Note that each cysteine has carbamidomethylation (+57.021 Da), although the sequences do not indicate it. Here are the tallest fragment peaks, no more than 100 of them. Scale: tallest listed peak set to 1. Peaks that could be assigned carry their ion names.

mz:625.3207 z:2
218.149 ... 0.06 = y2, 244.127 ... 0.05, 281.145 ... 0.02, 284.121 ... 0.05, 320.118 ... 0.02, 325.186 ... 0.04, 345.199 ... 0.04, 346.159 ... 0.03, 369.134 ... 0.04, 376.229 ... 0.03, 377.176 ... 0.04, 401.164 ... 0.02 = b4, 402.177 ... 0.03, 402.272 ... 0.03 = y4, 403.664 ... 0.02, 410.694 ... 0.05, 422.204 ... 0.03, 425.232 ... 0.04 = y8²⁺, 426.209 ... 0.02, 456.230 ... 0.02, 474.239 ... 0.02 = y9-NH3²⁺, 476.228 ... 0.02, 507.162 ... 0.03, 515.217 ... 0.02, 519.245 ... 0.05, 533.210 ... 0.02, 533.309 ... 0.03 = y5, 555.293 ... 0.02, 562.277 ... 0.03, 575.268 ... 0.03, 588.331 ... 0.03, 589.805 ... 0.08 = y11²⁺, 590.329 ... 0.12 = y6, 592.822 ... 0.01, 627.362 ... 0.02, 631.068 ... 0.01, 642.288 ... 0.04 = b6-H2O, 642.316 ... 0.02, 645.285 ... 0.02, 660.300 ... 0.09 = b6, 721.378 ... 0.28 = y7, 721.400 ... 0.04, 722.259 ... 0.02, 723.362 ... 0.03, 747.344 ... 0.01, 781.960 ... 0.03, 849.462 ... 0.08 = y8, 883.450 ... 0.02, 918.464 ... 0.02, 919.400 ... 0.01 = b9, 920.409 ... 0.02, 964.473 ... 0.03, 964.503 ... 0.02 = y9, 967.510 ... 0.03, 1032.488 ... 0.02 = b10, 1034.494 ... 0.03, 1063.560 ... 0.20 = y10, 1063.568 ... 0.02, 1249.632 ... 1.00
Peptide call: ADVDKMGMALAK
Posterior probability: 99%
Close rivals: none close
Modified residues: none | Chemical formula: C52H92N14O17S2 | Monoisotopic mass: 1248.6206 Da | Taxon: Flavobacterium johnsoniae | Precursor neutral mass: 1248.627 Da

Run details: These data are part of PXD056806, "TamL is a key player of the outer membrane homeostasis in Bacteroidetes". Sample origin: Flavobacterium johnsoniae. Experimental condition: medium: CYE medium. The protease used was trypsin. The instrument was timsTOF Pro.